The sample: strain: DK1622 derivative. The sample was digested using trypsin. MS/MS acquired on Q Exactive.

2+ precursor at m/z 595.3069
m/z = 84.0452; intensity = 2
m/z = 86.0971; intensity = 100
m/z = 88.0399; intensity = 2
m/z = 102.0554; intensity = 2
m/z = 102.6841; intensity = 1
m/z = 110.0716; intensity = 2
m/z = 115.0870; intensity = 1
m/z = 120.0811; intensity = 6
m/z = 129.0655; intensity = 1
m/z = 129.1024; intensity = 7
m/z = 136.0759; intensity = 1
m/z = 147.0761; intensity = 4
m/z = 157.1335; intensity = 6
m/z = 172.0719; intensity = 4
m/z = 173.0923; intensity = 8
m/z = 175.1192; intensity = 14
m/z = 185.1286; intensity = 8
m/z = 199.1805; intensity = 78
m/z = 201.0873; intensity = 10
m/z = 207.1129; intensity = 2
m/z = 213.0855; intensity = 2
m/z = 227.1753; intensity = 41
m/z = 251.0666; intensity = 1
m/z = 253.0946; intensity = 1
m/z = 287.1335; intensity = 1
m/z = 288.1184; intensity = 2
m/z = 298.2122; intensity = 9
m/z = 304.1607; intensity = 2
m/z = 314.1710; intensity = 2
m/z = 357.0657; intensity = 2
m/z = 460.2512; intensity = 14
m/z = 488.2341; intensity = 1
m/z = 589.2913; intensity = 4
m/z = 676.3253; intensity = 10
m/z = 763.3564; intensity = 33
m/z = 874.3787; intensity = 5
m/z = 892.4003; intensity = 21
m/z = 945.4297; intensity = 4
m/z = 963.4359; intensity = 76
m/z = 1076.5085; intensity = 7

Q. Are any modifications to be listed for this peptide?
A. No modifications to list.

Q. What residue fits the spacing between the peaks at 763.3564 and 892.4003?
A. The match is glutamate (E): gap 129.0439, residue mass 129.0426.

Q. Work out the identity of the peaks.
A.
175.1192	y1 +R
304.1607	y2 +E
460.2512	y4 +GV
589.2913	y5 +E
676.3253	y6 +S
763.3564	y7 +S
892.4003	y8 +E
963.4359	y9 +A
227.1753	b2 +LL
298.2122	b3 +A
287.1335	y2-NH3
945.4297	y9-H2O
199.1805	a2
157.1335	internal LA-CO
173.0923	internal AE-CO
185.1286	internal LA
201.0873	internal AE
288.1184	internal AES
314.1710	internal LAE
84.0452	imm(E-H2O)
86.0971	imm(L/I)
102.0554	imm(E)

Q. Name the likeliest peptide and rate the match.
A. LLAESSEGVER
Posterior probability: 99%

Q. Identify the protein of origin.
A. Polyglutamate synthase CapA (MXAN_4905, Q1D2R1), residues 374 to 384.